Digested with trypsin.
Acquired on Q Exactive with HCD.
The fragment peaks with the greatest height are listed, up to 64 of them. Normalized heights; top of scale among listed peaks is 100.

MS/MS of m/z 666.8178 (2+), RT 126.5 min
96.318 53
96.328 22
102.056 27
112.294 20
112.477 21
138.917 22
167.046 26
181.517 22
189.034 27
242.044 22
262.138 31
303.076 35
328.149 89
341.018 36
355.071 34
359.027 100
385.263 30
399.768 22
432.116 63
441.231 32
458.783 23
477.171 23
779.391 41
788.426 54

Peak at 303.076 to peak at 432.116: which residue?
Between the peaks lies a gap of 129.040, matching glutamate (E), for which the residue mass is 129.043.

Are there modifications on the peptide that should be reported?
Yes, specifically formylation on the N-terminus and carbamidomethylation on C1.

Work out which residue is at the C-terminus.
That is lysine (K).

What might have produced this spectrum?
[+27.9949]-C[+57.0215]NEIINWLDK
Probability: 0.90
Next best: nothing close

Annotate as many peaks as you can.
* 262.138 = y2 +DK
* 788.426 = y6
* 189.034 = b1 +[+27.9949]-C[+57.0215]
* 303.076 = b2 +N
* 432.116 = b3 +E
* 102.056 = immonium E

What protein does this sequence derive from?
Heat shock cognate 71 kDa protein (HSPA8, P11142), residues 574 to 583.

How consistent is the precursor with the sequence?
With a calculated m/z of 666.8163, the error comes to +2.3 ppm.